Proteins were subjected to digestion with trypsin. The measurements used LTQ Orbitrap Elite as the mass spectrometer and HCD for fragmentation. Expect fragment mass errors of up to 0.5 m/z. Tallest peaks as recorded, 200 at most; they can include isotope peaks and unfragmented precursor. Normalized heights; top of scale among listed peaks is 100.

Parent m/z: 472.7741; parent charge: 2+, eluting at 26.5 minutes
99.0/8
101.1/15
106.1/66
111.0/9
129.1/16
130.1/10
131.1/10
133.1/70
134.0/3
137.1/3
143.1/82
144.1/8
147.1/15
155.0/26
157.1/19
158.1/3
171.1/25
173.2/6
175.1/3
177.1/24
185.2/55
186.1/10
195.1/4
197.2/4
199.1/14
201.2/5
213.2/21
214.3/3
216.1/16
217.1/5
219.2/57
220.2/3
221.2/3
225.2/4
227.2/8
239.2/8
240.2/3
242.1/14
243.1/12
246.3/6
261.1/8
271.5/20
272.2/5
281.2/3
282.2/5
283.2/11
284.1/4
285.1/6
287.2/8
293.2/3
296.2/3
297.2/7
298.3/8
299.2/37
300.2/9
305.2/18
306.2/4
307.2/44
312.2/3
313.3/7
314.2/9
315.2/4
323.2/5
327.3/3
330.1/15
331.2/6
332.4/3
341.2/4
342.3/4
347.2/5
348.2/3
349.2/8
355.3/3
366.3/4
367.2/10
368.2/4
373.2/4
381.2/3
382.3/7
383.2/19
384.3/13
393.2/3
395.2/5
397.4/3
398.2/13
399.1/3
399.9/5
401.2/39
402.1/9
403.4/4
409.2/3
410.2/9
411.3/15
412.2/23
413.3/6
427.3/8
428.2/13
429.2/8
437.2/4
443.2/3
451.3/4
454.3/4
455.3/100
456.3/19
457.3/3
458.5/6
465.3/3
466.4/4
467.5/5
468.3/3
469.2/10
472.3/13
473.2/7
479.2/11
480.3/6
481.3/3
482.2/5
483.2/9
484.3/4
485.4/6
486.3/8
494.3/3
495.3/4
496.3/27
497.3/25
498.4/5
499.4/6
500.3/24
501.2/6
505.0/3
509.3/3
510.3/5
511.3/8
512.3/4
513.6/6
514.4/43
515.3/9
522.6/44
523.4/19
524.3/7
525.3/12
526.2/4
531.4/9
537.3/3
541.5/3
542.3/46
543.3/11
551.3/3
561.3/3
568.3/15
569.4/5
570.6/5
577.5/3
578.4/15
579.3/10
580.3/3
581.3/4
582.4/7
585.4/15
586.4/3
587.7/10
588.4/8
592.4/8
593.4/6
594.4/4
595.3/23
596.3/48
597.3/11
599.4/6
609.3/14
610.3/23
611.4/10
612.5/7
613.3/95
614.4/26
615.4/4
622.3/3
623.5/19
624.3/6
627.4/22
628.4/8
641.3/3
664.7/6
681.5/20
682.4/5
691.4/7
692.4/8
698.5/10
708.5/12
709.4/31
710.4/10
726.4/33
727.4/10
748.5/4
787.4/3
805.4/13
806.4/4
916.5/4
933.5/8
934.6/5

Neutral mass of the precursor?
A neutral mass of 943.534 Da follows from (m/z − 1.00728) × 2.

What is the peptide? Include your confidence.
IVSQNALIS, probability 0.99

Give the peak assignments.
106.1: y1+, 185.2: a2+, 195.1: b2-H2O+, 201.2: y2-H2O+, 213.2: b2+, 219.2: y2+, 282.2: b3-H2O+, 300.2: b3+, 314.2: y3-H2O+, 428.2: b4+, 500.3: y5-NH3+, 501.2: y5-NH3+ M+1, 525.3: b5-NH3+, 526.2: b5-NH3+ M+1, 542.3: b5+, 543.3: b5+ M+1, 595.3: b6-H2O+, 596.3: b6-NH3+, 597.3: b6-NH3+ M+1, 613.3: b6+, 614.4: b6+ M+1, 627.4: y6-H2O+, 709.4: b7-NH3+, 710.4: b7-NH3+ M+1, 726.4: b7+, 727.4: b7+ M+1